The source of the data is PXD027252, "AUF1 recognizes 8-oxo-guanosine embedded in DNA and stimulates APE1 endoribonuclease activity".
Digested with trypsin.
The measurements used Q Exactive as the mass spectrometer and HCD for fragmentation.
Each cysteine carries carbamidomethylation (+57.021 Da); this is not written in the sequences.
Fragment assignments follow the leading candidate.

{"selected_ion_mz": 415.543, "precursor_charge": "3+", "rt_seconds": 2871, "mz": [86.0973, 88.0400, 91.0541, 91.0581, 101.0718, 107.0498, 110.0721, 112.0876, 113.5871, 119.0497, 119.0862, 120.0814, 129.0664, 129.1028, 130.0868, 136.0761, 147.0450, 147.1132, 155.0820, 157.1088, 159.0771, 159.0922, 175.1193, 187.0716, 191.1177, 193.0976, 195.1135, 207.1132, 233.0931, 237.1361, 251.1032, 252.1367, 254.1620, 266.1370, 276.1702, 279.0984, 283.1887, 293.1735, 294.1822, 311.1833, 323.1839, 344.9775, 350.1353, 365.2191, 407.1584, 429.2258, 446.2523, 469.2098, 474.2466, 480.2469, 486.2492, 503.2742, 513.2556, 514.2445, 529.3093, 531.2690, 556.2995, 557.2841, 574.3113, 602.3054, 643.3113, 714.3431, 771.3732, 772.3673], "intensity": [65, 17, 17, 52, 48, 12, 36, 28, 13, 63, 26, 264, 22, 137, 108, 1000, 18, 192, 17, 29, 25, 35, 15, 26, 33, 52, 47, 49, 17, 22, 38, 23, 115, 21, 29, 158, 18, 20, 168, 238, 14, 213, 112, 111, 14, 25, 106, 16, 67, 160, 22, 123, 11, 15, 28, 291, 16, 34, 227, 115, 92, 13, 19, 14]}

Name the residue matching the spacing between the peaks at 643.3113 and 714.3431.
Spacing 71.0318 -> alanine (A), residue mass 71.0371.

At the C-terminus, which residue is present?
Lysine (K)

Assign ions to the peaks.
147.1132: y1 +K | 294.1822: y2 +F | 365.2191: y3 +A | 480.2469: y4 +D | 643.3113: y5 +Y | 714.3431: y6 +A | 771.3732: y7 +G | 254.1620: b2 +RP | 311.1833: b3 +G | 474.2466: b4 +Y | 531.2690: b5 +G | 266.1370: b5++ | 602.3054: b6 +A | 129.1028: y1-H2O | 130.0868: y1-NH3 | 276.1702: y2-H2O | 237.1361: b2-NH3 | 293.1735: b3-H2O | 513.2556: b5-H2O | 514.2445: b5-NH3 | 283.1887: a3 | 446.2523: a4 | 503.2742: a5 | 574.3113: a6 | 101.0718: GA-CO internal | 129.0664: GA internal | 155.0820: PG internal | 159.0771: DA-CO internal | 187.0716: DA internal | 251.1032: YD-CO internal | 279.0984: YD internal | 350.1353: AYD internal | 407.1584: GAYD internal | 88.0400: D immonium | 112.0876: R-NH3 immonium | 120.0814: F immonium | 136.0761: Y immonium

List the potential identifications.
RPGYGAYDAFK
Reliability: 0.99